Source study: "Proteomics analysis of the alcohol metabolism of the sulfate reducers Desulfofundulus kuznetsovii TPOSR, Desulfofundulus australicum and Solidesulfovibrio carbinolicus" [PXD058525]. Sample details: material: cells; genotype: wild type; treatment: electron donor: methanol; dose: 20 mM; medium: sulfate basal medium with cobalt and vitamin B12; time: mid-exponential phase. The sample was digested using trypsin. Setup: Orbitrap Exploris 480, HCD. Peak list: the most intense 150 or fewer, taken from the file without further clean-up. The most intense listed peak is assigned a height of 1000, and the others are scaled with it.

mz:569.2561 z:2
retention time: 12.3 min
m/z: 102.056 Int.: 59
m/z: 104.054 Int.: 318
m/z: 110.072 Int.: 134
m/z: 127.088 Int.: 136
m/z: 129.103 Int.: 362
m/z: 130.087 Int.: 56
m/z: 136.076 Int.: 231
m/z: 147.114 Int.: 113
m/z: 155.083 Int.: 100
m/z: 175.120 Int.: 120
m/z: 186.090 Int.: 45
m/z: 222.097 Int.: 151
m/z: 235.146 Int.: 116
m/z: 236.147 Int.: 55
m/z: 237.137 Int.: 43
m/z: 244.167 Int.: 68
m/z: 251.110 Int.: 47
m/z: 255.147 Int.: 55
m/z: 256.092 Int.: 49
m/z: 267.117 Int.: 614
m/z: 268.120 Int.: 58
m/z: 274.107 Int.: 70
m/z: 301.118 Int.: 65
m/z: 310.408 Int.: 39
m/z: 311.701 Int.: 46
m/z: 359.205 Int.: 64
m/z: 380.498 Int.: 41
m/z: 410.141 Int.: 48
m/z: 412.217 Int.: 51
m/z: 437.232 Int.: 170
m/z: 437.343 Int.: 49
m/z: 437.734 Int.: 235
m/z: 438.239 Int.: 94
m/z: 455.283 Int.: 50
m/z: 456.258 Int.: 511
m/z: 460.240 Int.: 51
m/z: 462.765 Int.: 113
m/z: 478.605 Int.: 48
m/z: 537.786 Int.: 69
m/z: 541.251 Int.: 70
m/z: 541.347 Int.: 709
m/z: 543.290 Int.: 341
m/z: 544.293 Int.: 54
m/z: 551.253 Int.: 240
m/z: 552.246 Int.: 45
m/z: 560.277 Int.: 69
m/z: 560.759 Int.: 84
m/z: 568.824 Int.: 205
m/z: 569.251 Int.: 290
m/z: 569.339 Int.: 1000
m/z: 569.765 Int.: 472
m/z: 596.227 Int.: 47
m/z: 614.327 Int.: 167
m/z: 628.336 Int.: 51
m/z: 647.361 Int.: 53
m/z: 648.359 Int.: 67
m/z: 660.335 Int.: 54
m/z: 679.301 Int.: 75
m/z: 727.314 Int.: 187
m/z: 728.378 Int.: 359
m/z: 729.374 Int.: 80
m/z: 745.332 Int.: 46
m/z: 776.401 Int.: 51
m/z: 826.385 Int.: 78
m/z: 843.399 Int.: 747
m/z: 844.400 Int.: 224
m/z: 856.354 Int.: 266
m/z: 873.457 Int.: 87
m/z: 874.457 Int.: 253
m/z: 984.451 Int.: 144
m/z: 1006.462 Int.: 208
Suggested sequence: MYDNASPSPR 0.99
Modified residues: none
Molecular formula: C47H72N14O17S
Monoisotopic mass: 1136.4921 Da
Error: +4.9 ppm
Matched intensity: 39%
Cleavages seen: 8 of 9
Protein: Uncharacterized protein (C3Y92_18985, A0A4P6HST6)
Residues whose order the peaks leave open: S8-P9
Fragment ions: 104.054: immonium M | 136.076: immonium Y | 175.120: y1 | 255.147: y2-17 | 267.117: a2 | 268.120: a2 13C | 301.118: int. DNA | 359.205: y3 | 410.141: b3 | 456.258: y4 | 543.290: y5 | 544.293: y5 13C | 569.251: p^2+ | 614.327: y6 | 728.378: y7 | 843.399: y8 | 844.400: y8 13C | 1006.462: y9